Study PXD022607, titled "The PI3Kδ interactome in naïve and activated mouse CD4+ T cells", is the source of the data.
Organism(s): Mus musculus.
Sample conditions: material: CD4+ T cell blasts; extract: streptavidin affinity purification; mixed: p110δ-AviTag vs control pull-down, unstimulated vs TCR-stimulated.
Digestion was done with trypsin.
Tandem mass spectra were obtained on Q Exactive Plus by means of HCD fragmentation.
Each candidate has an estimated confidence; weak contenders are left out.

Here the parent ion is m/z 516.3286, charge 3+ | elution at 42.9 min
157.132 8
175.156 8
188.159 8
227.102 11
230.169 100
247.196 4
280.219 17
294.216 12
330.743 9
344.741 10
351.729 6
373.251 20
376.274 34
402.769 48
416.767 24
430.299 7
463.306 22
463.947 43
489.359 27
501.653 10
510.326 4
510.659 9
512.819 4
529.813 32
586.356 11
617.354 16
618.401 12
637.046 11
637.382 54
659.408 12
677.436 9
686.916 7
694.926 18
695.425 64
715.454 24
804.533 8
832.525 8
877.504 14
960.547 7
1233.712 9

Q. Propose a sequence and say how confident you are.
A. [+229.1629]-K[+229.1629]TGSPEIK[+229.1629]
Estimated confidence: very high

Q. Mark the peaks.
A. whole tag 230.169, y1+ 376.274, b6++ 529.813, y2+ 489.359, y4+ 715.454, b4++ 416.767, b3++ 373.251, y3+ 618.401, b1++ 294.216, b7++ 586.356, b2++ 344.741, b4+ 832.525, a4+ 804.533, y7+ 960.547, precursor-H2O+++ 510.326

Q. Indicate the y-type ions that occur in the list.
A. y1, y2, y3, y4 and y7.

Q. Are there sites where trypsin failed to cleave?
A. The count is 1, after K1.

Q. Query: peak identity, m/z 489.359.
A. The ion y2+ gives the peak at m/z 489.359; it corresponds to the last 2 residues (IK), charge 1+.

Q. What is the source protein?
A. Histone-lysine N-methyltransferase NSD3 (Nsd3, Q6P2L6), residues 147 to 154.